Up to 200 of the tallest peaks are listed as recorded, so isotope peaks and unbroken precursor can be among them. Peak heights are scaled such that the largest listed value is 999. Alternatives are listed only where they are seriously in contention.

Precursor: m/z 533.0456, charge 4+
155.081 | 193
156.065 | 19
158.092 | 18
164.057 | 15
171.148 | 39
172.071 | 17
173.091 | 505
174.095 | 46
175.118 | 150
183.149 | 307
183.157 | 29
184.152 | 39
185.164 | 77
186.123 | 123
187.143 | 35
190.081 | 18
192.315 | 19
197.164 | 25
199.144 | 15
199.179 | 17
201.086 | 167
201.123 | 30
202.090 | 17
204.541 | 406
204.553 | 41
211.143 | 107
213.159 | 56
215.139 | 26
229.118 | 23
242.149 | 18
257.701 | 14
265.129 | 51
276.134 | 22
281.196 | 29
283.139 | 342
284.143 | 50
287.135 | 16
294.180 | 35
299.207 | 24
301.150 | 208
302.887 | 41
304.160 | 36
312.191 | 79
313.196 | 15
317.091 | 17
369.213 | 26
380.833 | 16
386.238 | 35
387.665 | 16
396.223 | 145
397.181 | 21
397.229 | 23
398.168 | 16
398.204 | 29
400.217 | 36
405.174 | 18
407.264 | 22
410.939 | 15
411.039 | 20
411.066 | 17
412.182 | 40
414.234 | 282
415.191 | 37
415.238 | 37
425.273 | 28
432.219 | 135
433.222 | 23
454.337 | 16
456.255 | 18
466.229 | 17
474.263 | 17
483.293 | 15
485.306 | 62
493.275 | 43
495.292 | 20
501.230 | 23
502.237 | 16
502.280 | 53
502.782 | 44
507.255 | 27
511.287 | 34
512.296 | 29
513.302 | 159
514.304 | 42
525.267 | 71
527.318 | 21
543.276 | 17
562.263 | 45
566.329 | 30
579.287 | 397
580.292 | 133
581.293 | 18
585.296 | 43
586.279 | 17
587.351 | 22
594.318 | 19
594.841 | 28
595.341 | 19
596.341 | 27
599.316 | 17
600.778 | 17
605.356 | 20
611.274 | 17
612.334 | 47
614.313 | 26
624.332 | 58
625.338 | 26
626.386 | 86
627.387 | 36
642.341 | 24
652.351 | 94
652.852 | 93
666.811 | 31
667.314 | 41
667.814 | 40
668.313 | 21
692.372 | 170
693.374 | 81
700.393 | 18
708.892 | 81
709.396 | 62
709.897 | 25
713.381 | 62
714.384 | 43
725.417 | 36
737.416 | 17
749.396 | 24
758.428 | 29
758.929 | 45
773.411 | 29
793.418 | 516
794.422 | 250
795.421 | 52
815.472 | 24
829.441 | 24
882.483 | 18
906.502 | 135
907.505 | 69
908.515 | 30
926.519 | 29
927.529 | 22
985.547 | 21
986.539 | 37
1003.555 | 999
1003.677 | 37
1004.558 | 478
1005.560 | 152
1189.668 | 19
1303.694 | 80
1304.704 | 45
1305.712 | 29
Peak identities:
175.118  y1 +R
304.160  y2 +E
432.219  y3 +Q
579.287  y4 +F
692.372  y5 +I
793.418  y6 +T
906.502  y7 +I
1003.555  y8 +P
502.280  y8(2+)
566.329  y9(2+) +K
594.841  y10(2+) +G
1303.694  y11 +N[Deamidated]
652.351  y11(2+)
708.892  y12(2+) +I
758.428  y13(2+) +V
605.356  y16(3+) +GKL
201.086  b2 +AE
501.230  b5 +N[Deamidated]GK
614.313  b6 +L
713.381  b7 +V
612.334  b12(2+)
158.092  y1-17
287.135  y2-17
415.191  y3-17
562.263  y4-17
985.547  y8-18
493.275  y8-18(2+)
173.091  a2
183.149  internal-PI-28
185.164  internal-LV-28
186.123  internal-GK
187.143  internal-IT-28
201.123  internal-IN[Deamidated]-28
211.143  internal-PI
213.159  internal-LV
215.139  internal-IT
229.118  internal-IN[Deamidated]
276.134  internal-FQ
294.180  internal-PIT-18
299.207  internal-GKL
301.150  internal-N[Deamidated]GK
312.191  internal-PIT
398.204  internal-N[Deamidated]GKP
405.174  internal-FQE
414.234  internal-N[Deamidated]GKL
425.273  internal-PITI
454.337  internal-KLVI
174.095  a2 M+1
184.152  internal-PI-28 M+1
202.090  b2 M+1
313.196  internal-PIT M+1
415.238  internal-N[Deamidated]GKL M+1
433.222  y3 M+1
502.782  y8(2+) M+1
580.292  y4 M+1
581.293  y4 M+2
595.341  y10(2+) M+1
652.852  y11(2+) M+1
693.374  y5 M+1
709.396  y12(2+) M+1
709.897  y12(2+) M+2
714.384  b7 M+1
758.929  y13(2+) M+1
794.422  y6 M+1
795.421  y6 M+2
907.505  y7 M+1
908.515  y7 M+2
1004.558  y8 M+1
1005.560  y8 M+2
1304.704  y11 M+1
1305.712  y11 M+2
Top hit: AEN[Deamidated]GKLVIN[Deamidated]GKPITIFQER, probability 95%
Formula: C95H157N25O30
Calculated monoisotopic mass: 2128.1528 Da
Explained intensity: 69%
Backbone bonds with an ion: 16 of 18
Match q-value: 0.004
Measured neutral mass: 2128.153 Da
Order not shown by the fragments: A1-E2, G4-K5

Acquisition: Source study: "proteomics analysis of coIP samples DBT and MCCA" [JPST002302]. The specimen is from Mus musculus. Conditions of this sample: genotype: wild type; treatment: IgG control pull-down. Proteins were subjected to digestion with trypsin. Spectra were acquired by HCD fragmentation; the instrument was Q Exactive.